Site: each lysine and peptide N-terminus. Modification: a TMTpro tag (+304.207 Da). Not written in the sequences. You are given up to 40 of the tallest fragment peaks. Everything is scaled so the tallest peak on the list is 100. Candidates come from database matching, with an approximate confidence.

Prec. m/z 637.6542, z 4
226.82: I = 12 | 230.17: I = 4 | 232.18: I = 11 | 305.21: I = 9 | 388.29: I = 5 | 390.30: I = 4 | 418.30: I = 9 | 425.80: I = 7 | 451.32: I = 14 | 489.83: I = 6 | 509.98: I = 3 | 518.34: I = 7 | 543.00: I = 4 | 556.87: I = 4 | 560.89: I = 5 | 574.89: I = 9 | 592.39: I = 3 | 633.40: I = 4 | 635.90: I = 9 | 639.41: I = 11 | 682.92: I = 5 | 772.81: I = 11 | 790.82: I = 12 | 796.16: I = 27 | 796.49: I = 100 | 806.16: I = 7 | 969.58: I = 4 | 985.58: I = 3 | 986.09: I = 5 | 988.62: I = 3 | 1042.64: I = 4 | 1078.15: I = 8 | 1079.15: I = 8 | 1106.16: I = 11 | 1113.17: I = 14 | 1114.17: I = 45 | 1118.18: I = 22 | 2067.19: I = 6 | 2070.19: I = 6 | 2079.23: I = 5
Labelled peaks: 451.32 (y1 +K) | 556.87 (y4(2+) +TQK) | 592.39 (y5(2+) +A) | 635.90 (y6(2+) +S) | 418.30 (b1 +L) | 425.80 (b2(2+) +K) | 489.83 (b3(2+) +Q) | 518.34 (b4(2+) +G) | 574.89 (b5(2+) +I) | 639.41 (b6(2+) +E) | 682.92 (b7(2+) +S) | 390.30 (a1) | 633.40 (precursor-NH3(4+)) | 305.21 (tag ion)
Best candidate: LKQGIESATQKK
Conf.: very strong
Modifications: only the fixed ones | Precursor mass error: -1.0 ppm | Matched intensity: 23% | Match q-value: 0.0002 | Precursor neutral mass: 2546.588 Da | Residues whose order the peaks leave open: T9-K11

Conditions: Proteins were digested with trypsin. Source instrument: Orbitrap Fusion Lumos.